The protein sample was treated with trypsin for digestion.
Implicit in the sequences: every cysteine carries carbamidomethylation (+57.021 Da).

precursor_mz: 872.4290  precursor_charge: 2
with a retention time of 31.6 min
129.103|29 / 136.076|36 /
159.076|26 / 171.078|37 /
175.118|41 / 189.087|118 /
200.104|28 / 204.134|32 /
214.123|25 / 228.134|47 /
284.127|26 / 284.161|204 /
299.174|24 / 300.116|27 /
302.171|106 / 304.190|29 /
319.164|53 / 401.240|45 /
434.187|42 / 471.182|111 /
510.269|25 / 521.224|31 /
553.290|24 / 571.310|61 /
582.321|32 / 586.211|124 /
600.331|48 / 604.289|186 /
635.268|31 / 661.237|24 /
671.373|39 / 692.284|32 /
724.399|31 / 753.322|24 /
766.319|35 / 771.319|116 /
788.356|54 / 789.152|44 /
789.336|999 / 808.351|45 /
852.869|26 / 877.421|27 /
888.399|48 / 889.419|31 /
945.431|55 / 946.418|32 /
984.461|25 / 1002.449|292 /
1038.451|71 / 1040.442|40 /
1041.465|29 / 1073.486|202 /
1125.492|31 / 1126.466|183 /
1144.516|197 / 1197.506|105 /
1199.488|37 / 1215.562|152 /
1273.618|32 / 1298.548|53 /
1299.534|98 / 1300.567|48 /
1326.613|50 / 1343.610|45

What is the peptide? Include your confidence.
TSIVQAAAGGVPGGGSN[Deamidated]N[Deamidated]GK 99%

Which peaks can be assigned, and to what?
204.134 is y2 | 319.164 is y3 | 434.187 is y4 | 521.224 is y5 | 635.268 is y7 | 692.284 is y8 | 789.336 is y9 | 888.399 is y10 | 945.431 is y11 | 1002.449 is y12 | 1073.486 is y13 | 1144.516 is y14 | 1215.562 is y15 | 1343.610 is y16 | 189.087 is b2 | 302.171 is b3 | 401.240 is b4 | 600.331 is b6 | 671.373 is b7 | 129.103 is y1-H2O | 771.319 is y9-H2O | 171.078 is b2-H2O | 284.161 is b3-H2O | 582.321 is b6-H2O | 724.399 is b8-H2O | 200.104 is int(QA) | 228.134 is int(VQ) | 299.174 is int(VQA) | 471.182 is int(PGGGSN[Deamidated])

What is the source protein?
PDZ and LIM domain protein 7 (PDLIM7, Q9NR12), residues 259 to 278.

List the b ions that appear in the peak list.
b2, b3, b4, b6 and b7.

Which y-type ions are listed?
y2, y3, y4, y5, y7, y8, y9, y10, y11, y12, y13, y14, y15 and y16.

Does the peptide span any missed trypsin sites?
Missed sites: 0.